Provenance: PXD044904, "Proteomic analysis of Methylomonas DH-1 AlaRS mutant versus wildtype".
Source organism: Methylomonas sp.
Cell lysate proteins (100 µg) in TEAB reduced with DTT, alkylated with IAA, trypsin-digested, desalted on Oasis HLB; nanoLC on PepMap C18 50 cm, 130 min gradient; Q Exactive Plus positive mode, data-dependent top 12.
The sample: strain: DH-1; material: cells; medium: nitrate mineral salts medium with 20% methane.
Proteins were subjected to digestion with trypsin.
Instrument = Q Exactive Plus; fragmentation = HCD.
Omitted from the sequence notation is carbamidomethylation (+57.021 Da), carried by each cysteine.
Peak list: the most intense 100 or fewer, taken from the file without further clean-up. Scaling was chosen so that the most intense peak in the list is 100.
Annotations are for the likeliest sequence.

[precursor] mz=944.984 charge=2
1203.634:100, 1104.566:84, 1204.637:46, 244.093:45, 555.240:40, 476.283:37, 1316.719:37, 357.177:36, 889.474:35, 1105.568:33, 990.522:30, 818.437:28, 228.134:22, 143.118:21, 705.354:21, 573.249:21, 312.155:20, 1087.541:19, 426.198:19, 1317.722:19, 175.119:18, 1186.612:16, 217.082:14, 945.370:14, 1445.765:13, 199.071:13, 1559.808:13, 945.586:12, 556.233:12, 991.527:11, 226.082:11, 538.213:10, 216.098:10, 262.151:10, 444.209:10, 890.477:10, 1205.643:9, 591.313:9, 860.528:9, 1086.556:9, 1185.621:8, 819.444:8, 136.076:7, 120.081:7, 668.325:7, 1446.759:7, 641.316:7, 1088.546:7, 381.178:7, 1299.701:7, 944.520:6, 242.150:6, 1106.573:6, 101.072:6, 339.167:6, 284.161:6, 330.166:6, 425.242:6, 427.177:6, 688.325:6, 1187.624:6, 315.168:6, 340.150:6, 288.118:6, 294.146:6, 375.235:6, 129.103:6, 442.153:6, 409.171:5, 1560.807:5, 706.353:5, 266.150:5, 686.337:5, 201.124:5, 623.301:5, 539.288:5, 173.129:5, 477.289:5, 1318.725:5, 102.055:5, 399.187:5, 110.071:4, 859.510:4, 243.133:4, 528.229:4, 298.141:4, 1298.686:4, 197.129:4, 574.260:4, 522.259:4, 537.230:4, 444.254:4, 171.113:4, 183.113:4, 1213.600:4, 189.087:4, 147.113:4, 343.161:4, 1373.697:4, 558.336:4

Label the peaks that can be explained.
a1 at 102.055, int(SI-CO) at 173.129, y1 at 175.119, int(SI-H2O) at 183.113, a2 at 189.087, b2-H2O at 199.071, int(SI) at 201.124, int(NT) at 216.098, b2 at 217.082, int(NE-H2O) at 226.082, int(IN) at 228.134, int(EI) at 243.133, int(NE) at 244.093, y2 at 262.151, b3-H2O at 312.155, int(SIN) at 315.168, b3 at 330.166, int(INE-H2O) at 339.167, int(LND) at 343.161, int(INE) at 357.177, y3 at 375.235, b4-H2O at 426.198, b4 at 444.209, y4 at 476.283, y4 13C at 477.289, b5-H2O at 555.240, b5 at 573.249, y5 at 591.313, b6-H2O at 668.325, b6 at 686.337, y6-NH3 at 688.325, y6 at 705.354, y6 13C at 706.353, y7 at 818.437, y7 13C at 819.444, y8 at 889.474, y8 13C at 890.477, y9 at 990.522, y9 13C at 991.527, y10-H2O at 1086.556, y10-NH3 at 1087.541, y10-NH3 13C at 1088.546, y10 at 1104.566, y10 13C at 1105.568, y10 13C2 at 1106.573, y11-H2O at 1185.621, y11-NH3 at 1186.612, y11-NH3 13C at 1187.624, y11 at 1203.634, y11 13C at 1204.637, y11 13C2 at 1205.643, y12-NH3 at 1299.701, y12 at 1316.719, y12 13C at 1317.722, y12 13C2 at 1318.725, y13 at 1445.765, y13 13C at 1446.759, y14 at 1559.808, y14 13C at 1560.807

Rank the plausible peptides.
ESINEIVNTALNDTLSR
Conf.: 99%